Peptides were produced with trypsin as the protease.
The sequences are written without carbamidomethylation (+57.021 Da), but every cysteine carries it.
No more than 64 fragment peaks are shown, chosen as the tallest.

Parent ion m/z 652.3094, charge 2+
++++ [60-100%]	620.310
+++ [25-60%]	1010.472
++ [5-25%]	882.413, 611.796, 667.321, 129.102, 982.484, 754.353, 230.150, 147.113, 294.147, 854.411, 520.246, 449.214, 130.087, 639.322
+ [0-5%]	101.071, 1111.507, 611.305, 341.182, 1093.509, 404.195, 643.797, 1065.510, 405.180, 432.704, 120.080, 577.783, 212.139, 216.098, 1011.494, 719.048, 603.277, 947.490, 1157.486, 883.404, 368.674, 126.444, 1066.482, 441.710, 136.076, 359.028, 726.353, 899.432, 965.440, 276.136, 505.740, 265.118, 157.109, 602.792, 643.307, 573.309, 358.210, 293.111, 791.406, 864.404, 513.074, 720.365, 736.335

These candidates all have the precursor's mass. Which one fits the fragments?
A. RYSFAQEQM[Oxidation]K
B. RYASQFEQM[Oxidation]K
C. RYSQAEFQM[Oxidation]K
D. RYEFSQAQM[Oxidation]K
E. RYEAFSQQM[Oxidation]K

Answer: E
b and y ions matched: 8 for A, 7 for B, 8 for C, 8 for D and 10 for E.

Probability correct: 99%
Assigned peaks:
| m/z | ion |
|---|---|
| 147.113 | y_1 |
| 294.147 | y_2 |
| 449.214 | b_3 |
| 520.246 | b_4 |
| 667.321 | b_5 |
| 754.353 | b_6 |
| 882.413 | b_7 |
| 441.710 | b_7^2+ |
| 1010.472 | b_8 |
| 505.740 | b_8^2+ |
| 129.102 | y_1-18 |
| 130.087 | y_1-17 |
| 230.150 | y_2-64 |
| 276.136 | y_2-18 |
| 358.210 | y_3-64 |
| 404.195 | y_3-18 |
| 405.180 | y_3-17 |
| 720.365 | y_6-64 |
| 791.406 | y_7-64 |
| 736.335 | b_6-18 |
| 368.674 | b_6-18^2+ |
| 864.404 | b_7-18 |
| 432.704 | b_7-18^2+ |
| 1093.509 | b_9-64 |
| 639.322 | a_5 |
| 726.353 | a_6 |
| 854.411 | a_7 |
| 620.310 | precursor-64^2+ |
| 643.307 | precursor-18^2+ |
| 643.797 | precursor-17^2+ |
| 101.071 | imm Q |
| 120.080 | imm F |
| 136.076 | imm Y |